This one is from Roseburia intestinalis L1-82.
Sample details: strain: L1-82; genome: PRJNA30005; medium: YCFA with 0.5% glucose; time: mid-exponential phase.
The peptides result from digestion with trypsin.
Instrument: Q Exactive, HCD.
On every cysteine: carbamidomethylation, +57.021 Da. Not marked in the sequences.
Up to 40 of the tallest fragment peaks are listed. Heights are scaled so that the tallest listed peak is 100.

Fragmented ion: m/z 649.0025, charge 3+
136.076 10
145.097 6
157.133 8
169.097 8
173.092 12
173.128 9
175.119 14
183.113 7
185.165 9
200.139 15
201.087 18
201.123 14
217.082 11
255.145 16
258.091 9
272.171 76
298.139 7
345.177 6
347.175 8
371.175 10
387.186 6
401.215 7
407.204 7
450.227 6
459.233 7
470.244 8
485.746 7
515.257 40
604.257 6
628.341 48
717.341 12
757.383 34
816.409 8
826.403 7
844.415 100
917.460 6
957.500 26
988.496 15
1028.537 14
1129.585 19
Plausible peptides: {"AKM[Oxidation]PCLVTALSELNEPR": "99%"}
PTMs: oxidation on M3 | Error: +2.5 ppm | Share of listed intensity explained: 88% | Bonds covered: 14 of 16 | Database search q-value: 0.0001 | From protein: Electron transfer flavoprotein small subunit (carD, C7G574) | Protein positions: 168-184 | Protein's organism: Roseburia intestinalis
Fragment assignments:
136.076 10 unassigned
145.097 6 int TA-CO
157.133 8 unassigned
169.097 8 unassigned
173.092 12 int TA
173.128 9 int VT-CO
175.119 14 y1
183.113 7 b2-NH3
185.165 9 unassigned
200.139 15 b2
201.087 18 unassigned
201.123 14 int VT
217.082 11 int SE
255.145 16 y2-NH3
258.091 9 int PC
272.171 76 y2
298.139 7 unassigned
345.177 6 unassigned
347.175 8 b3
371.175 10 int PCL
387.186 6 unassigned
401.215 7 y3
407.204 7 unassigned
450.227 6 b8-H2O^2+
459.233 7 b8^2+
470.244 8 y8-H2O^2+
485.746 7 b9-H2O^2+
515.257 40 y4
604.257 6 b5
628.341 48 y5
717.341 12 b6
757.383 34 y6
816.409 8 b7
826.403 7 y7-H2O
844.415 100 y7
917.460 6 b8
957.500 26 y8
988.496 15 b9
1028.537 14 y9
1129.585 19 y10